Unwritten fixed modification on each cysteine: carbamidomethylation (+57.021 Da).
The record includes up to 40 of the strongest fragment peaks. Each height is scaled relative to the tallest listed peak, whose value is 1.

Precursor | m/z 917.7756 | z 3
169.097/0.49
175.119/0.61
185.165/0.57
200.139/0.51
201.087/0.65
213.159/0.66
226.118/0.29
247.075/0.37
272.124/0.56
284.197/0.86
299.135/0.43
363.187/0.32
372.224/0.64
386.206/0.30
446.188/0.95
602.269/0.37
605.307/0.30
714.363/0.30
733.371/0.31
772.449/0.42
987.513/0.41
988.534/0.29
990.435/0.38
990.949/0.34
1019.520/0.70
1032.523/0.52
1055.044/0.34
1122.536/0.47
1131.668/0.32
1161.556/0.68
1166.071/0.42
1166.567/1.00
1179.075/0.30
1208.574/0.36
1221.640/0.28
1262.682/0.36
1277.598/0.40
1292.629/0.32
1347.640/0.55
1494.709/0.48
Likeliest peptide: TGSAYYAPATSAIEM(+15.99)AEAYLKDQKR (tentative, 60%)
Annotation:
169.097/0.49 [unassigned]
175.119/0.61 [y1]
185.165/0.57 [unassigned]
200.139/0.51 [unassigned]
201.087/0.65 [unassigned]
213.159/0.66 [unassigned]
226.118/0.29 [unassigned]
247.075/0.37 [unassigned]
272.124/0.56 [unassigned]
284.197/0.86 [unassigned]
299.135/0.43 [b4-H2O]
363.187/0.32 [unassigned]
372.224/0.64 [unassigned]
386.206/0.30 [unassigned]
446.188/0.95 [unassigned]
602.269/0.37 [unassigned]
605.307/0.30 [unassigned]
714.363/0.30 [unassigned]
733.371/0.31 [unassigned]
772.449/0.42 [unassigned]
987.513/0.41 [y18-CH4SO++]
988.534/0.29 [unassigned]
990.435/0.38 [unassigned]
990.949/0.34 [unassigned]
1019.520/0.70 [y18++]
1032.523/0.52 [unassigned]
1055.044/0.34 [y19++]
1122.536/0.47 [unassigned]
1131.668/0.32 [unassigned]
1161.556/0.68 [unassigned]
1166.071/0.42 [unassigned]
1166.567/1.00 [unassigned]
1179.075/0.30 [unassigned]
1208.574/0.36 [unassigned]
1221.640/0.28 [y10]
1262.682/0.36 [unassigned]
1277.598/0.40 [unassigned]
1292.629/0.32 [unassigned]
1347.640/0.55 [unassigned]
1494.709/0.48 [unassigned]

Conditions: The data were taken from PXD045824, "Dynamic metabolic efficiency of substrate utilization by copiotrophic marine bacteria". The study's record names Alteromonas macleodii and Ruegeria pomeroyi DSS-3. Protein cleavage by trypsin. The spectra were recorded on Orbitrap Fusion.